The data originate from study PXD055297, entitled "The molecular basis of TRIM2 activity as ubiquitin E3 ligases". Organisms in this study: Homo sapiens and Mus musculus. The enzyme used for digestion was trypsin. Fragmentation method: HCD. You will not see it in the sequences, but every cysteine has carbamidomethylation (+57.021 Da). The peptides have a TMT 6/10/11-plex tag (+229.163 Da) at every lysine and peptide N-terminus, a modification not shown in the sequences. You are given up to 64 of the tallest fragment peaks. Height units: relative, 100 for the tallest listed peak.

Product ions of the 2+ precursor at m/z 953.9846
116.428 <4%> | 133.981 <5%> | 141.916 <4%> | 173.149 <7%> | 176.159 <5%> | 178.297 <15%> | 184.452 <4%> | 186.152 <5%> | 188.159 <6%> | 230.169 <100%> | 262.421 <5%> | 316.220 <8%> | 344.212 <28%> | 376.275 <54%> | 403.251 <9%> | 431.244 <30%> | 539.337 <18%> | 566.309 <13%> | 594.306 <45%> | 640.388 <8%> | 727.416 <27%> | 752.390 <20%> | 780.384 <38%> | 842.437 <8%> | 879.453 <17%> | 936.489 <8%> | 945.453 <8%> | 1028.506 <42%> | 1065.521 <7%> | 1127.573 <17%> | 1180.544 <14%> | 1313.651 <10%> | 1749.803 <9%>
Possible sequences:
  NSYWVGEDSTYK, 99%
PTMs: only the fixed ones; Calculated monoisotopic mass: 1905.9514 Da; Precursor error: +1.7 ppm; Bonds covered: 10 of 11; Measured neutral mass: 1905.955 Da; Specificity: one end was not made by the enzyme
Ion assignments: y1 376.275 | y2 539.337 | y3 640.388 | y4 727.416 | y5 842.437 | y7 1028.506 | y8 1127.573 | y9 1313.651 | b1 344.212 | b2 431.244 | b3 594.306 | b4 780.384 | b5 879.453 | b7 1065.521 | b8 1180.544 | a1 316.220 | a2 403.251 | a3 566.309 | a4 752.390 | cleaved tag 230.169